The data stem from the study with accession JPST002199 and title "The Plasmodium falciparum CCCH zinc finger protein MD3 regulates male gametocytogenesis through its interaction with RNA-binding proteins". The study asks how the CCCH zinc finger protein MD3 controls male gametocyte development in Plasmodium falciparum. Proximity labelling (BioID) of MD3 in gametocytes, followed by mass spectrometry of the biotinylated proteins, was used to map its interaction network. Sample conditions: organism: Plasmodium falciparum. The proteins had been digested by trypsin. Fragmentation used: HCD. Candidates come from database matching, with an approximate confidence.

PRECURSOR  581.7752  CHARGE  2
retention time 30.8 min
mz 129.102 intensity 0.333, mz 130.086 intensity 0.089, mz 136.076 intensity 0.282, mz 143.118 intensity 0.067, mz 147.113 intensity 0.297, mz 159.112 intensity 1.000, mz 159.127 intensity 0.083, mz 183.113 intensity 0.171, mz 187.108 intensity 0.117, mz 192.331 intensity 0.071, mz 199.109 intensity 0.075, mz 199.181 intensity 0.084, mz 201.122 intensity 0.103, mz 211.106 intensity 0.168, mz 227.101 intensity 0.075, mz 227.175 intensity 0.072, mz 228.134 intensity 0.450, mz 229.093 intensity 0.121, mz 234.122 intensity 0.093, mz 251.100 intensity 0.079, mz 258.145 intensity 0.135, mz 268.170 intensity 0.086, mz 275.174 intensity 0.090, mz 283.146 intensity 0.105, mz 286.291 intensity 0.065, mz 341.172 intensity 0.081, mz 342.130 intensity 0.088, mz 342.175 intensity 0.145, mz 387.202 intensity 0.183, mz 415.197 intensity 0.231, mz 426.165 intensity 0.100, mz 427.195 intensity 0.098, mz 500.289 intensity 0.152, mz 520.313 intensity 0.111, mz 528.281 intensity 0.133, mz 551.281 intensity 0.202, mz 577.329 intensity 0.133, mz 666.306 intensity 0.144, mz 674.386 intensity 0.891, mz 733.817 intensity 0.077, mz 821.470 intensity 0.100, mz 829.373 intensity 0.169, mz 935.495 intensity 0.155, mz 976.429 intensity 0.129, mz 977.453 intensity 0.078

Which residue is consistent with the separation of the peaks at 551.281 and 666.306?
It works out to 115.025, which fits aspartate (D) (residue mass 115.027).

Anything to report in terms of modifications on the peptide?
None to report.

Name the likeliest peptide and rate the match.
  SVFYDFEQK (confidence 99%)

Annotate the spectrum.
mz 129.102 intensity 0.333 y1-H2O, mz 130.086 intensity 0.089 y1-NH3, mz 136.076 intensity 0.282 Imm-Y, mz 143.118 intensity 0.067 unassigned, mz 147.113 intensity 0.297 y1, mz 159.112 intensity 1.000 a2, mz 159.127 intensity 0.083 unassigned, mz 183.113 intensity 0.171 unassigned, mz 187.108 intensity 0.117 b2, mz 192.331 intensity 0.071 unassigned, mz 199.109 intensity 0.075 unassigned, mz 199.181 intensity 0.084 unassigned, mz 201.122 intensity 0.103 unassigned, mz 211.106 intensity 0.168 unassigned, mz 227.101 intensity 0.075 unassigned, mz 227.175 intensity 0.072 unassigned, mz 228.134 intensity 0.450 unassigned, mz 229.093 intensity 0.121 unassigned, mz 234.122 intensity 0.093 unassigned, mz 251.100 intensity 0.079 unassigned, mz 258.145 intensity 0.135 y2-NH3, mz 268.170 intensity 0.086 unassigned, mz 275.174 intensity 0.090 y2, mz 283.146 intensity 0.105 unassigned, mz 286.291 intensity 0.065 unassigned, mz 341.172 intensity 0.081 unassigned, mz 342.130 intensity 0.088 unassigned, mz 342.175 intensity 0.145 unassigned, mz 387.202 intensity 0.183 unassigned, mz 415.197 intensity 0.231 y6^2, mz 426.165 intensity 0.100 internal FYD, mz 427.195 intensity 0.098 unassigned, mz 500.289 intensity 0.152 unassigned, mz 520.313 intensity 0.111 unassigned, mz 528.281 intensity 0.133 unassigned, mz 551.281 intensity 0.202 y4, mz 577.329 intensity 0.133 unassigned, mz 666.306 intensity 0.144 y5, mz 674.386 intensity 0.891 unassigned, mz 733.817 intensity 0.077 unassigned, mz 821.470 intensity 0.100 unassigned, mz 829.373 intensity 0.169 y6, mz 935.495 intensity 0.155 unassigned, mz 976.429 intensity 0.129 y7, mz 977.453 intensity 0.078 unassigned
Likely interfering peptide: LNNFPGPYIK (2+, m/z 581.82): b2 (228.134); b3 (342.175); y4 (520.313); y6 (674.386); y8 (935.495)